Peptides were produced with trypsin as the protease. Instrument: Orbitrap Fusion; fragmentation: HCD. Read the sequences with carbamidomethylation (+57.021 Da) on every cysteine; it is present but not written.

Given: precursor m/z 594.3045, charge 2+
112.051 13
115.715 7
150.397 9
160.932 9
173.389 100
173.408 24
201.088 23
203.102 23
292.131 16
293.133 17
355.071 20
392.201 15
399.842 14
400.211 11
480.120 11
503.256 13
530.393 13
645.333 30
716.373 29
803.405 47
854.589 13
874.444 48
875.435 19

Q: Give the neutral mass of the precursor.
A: The neutral mass is 1186.594 Da, from (m/z − 1.00728) × 2.

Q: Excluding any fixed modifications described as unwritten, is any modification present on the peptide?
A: Modifications to report: none.

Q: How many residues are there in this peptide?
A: 12 residues in total.

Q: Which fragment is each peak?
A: 503.256 y4 | 645.333 y6 +AA | 716.373 y7 +A | 803.405 y8 +S | 874.444 y9 +A | 201.088 b2 +EA

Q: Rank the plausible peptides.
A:
  EAIASAAANDVR | 99%

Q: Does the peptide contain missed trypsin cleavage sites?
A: No site was missed.

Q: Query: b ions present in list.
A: b2.